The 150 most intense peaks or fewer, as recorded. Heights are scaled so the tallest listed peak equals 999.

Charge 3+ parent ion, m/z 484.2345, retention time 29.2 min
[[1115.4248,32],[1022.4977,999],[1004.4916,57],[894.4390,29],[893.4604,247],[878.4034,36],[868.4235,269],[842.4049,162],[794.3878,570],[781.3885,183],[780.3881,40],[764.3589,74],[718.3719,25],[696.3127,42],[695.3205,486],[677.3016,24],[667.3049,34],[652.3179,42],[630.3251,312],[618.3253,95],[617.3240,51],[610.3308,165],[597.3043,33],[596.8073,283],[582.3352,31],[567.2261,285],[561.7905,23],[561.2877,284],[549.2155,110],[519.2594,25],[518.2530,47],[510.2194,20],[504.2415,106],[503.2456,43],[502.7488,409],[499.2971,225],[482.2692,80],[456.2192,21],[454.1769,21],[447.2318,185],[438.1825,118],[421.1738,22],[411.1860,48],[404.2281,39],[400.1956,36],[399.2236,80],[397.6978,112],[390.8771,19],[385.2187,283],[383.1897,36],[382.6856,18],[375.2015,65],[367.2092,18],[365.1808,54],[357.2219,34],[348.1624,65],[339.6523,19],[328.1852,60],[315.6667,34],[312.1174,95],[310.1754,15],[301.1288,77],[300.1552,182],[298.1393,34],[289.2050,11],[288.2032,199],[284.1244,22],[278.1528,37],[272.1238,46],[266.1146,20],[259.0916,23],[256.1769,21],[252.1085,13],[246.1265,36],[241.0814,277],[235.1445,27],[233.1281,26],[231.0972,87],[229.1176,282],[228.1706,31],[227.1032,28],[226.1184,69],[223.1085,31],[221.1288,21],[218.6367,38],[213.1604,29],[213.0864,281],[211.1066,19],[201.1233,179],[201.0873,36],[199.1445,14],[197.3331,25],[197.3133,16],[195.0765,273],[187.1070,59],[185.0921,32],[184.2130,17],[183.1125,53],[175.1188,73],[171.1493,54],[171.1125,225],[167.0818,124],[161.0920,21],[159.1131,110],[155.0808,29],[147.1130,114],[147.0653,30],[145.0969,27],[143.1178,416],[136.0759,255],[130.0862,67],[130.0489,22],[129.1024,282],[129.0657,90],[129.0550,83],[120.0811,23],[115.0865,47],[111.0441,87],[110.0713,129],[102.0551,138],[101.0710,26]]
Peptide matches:
1. EEAVEVVKEC[+57.0215]MK, near certain
Calculated monoisotopic mass: 1449.6844 Da
Share of listed intensity explained: 57%
Cleavages seen: 10 of 11
Observed mass: 1449.682 Da
Order not fixed by the main ion series: none
Ion assignments:
* 102.0551 = a1
* 129.1024 = y1-H2O
* 130.0862 = y1-NH3
* 143.1178 = int. AV-CO
* 147.1130 = y1
* 171.1125 = int. AV
* 171.1493 = int. VV-CO
* 199.1445 = int. VV
* 201.0873 = int. EA
* 201.1233 = int. VE-CO
* 211.1066 = int. VE-H2O
* 228.1706 = int. VK
* 229.1176 = int. VE
* 231.0972 = a2
* 241.0814 = b2-H2O
* 259.0916 = b2
* 278.1528 = y2
* 300.1552 = int. EAV
* 310.1754 = int. VEV-H2O
* 312.1174 = b3-H2O
* 328.1852 = int. VEV
* 339.6523 = y5-NH3^2
* 348.1624 = y5^2
* 397.6978 = y6^2
* 399.2236 = int. AVEV
* 411.1860 = b4-H2O
* 438.1825 = y3
* 447.2318 = y7^2
* 502.7488 = y8-H2O^2
* 503.2456 = y8-H2O^2 isotope
* 549.2155 = y4-H2O
* 561.2877 = y9^2
* 561.7905 = y9^2 isotope
* 567.2261 = y4
* 596.8073 = y10^2
* 597.3043 = y10^2 isotope
* 652.3179 = y11-H2O^2
* 695.3205 = y5
* 794.3878 = y6
* 893.4604 = y7
* 1004.4916 = y8-H2O
* 1022.4977 = y8
Probable co-eluting peptide: YHVLVHGLHNPYEAER, charge 4, m/z 484.25; its peaks: y1 175.1188, b2 301.1288, b3 400.1956, y4 504.2415, y5 667.3049, y6 764.3589, y7 878.4034

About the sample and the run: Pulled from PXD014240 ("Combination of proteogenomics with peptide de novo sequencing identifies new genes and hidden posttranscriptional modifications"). Origin (species): Sordaria macrospora. Digested with trypsin.